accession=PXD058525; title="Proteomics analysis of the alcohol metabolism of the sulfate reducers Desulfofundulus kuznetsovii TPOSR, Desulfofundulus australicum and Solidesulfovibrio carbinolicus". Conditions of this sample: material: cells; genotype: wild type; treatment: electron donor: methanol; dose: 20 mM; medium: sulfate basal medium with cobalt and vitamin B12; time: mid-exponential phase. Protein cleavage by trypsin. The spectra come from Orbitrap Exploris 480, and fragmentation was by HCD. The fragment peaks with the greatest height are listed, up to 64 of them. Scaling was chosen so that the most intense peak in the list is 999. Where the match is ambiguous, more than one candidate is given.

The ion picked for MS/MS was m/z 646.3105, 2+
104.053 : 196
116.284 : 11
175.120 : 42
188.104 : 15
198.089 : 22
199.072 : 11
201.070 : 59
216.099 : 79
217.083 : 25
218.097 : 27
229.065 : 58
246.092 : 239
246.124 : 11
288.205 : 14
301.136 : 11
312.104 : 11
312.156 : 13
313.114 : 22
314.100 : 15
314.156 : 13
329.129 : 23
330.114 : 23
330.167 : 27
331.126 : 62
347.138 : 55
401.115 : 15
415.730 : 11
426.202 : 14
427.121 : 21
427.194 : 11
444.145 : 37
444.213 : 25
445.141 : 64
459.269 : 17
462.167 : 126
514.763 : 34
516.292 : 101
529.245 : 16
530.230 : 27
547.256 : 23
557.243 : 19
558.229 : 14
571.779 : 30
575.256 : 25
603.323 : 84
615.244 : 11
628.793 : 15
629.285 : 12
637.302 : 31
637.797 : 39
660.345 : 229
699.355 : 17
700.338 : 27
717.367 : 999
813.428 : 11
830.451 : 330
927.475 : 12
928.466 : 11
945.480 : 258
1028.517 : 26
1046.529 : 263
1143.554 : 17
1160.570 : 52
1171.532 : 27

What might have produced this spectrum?
MNTDLGGSGGNLR
Estimated probability: 0.99
Other possibilities: -

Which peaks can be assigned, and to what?
y1 175.12 | y2 288.21 | y4 459.27 | y5 516.29 | y6 603.32 | y7 660.35 | y8 717.37 | y9 830.45 | y9++ 415.73 | y10 945.48 | y11 1046.53 | y12 1160.57 | b2 246.09 | b3 347.14 | b4 462.17 | b5 575.26 | y8-H2O 699.36 | y8-NH3 700.34 | y9-NH3 813.43 | y10-H2O 927.48 | y11-H2O 1028.52 | y11-H2O++ 514.76 | y12-H2O++ 571.78 | b2-NH3 229.07 | b3-H2O 329.13 | b3-NH3 330.11 | b4-NH3 445.14 | b5-H2O 557.24 | b5-NH3 558.23 | b6-NH3 615.24 | a2 218.10 | a5 547.26 | parent-H2O++ 637.30 | parent-NH3++ 637.80 | NT-CO internal 188.10 | NT-H2O internal 198.09 | TD-H2O internal 199.07 | NT internal 216.10 | TD internal 217.08 | TDL-H2O internal 312.16 | NTD-H2O internal 313.11 | TDL internal 330.17 | NTD internal 331.13 | NTDL internal 444.21 | imm(M) 104.05